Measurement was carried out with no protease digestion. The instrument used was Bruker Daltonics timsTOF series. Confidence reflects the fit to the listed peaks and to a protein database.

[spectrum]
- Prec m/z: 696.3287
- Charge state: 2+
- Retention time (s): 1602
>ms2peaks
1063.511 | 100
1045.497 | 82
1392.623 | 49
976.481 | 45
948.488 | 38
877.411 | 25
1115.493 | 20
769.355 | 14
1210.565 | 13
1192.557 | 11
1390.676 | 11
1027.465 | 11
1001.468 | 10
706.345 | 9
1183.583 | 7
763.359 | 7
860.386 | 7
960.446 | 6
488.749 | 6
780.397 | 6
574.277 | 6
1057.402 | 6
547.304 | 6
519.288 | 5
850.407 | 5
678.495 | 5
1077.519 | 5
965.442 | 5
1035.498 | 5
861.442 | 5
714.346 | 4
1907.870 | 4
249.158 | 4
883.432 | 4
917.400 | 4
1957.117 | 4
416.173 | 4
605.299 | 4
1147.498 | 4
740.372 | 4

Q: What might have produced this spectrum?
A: YLDRGTGNVSFY (0.99)

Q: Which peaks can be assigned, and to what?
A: b10+ (1063.511); b10-H2O+ (1045.497); b9+ (976.481); a9+ (948.488); b8+ (877.411); y10+ (1115.493); y7-H2O+ (769.355); b11+ (1210.565); b11-H2O+ (1192.557); b6+ (706.345); b7+ (763.359); b8-NH3+ (860.386); b9++ (488.749); a10+ (1035.498); a2+ (249.158); y3+ (416.173); b5+ (605.299)

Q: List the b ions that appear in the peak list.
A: b5, b6, b7, b8, b9, b10 and b11.